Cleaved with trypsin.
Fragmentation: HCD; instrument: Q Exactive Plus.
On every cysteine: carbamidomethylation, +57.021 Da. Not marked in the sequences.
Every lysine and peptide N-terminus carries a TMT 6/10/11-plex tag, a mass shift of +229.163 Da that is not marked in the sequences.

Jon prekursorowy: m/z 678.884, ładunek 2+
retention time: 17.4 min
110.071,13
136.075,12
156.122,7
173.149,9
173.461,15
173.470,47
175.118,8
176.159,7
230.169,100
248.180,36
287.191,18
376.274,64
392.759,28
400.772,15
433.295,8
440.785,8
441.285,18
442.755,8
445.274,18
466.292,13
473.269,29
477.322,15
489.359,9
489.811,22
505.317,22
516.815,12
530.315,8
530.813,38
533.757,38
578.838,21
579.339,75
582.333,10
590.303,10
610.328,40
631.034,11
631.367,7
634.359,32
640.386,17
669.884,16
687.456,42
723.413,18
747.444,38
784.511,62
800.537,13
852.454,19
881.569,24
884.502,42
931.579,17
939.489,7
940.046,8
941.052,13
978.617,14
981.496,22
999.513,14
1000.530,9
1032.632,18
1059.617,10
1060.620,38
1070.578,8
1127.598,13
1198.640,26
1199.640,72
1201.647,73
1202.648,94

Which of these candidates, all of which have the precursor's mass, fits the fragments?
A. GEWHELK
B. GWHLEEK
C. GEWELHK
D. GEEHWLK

GWHLEEK (B). Series b and y, matched ions: 5 for A, 13 for B, 4 for C and 5 for D.

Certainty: confident, 99%
Annotation:
| m/z | ion |
|---|---|
| 376.274 | y1 |
| 505.317 | y2 |
| 634.359 | y3 |
| 747.444 | y4 |
| 884.502 | y5 |
| 442.755 | y5^2 |
| 1070.578 | y6 |
| 287.191 | b1 |
| 473.269 | b2 |
| 610.328 | b3 |
| 723.413 | b4 |
| 852.454 | b5 |
| 981.496 | b6 |
| 445.274 | a2 |
| 582.333 | a3 |
| 669.884 | precursor-H2O^2 |
| 110.071 | imm(H) |
| 230.169 | intact tag |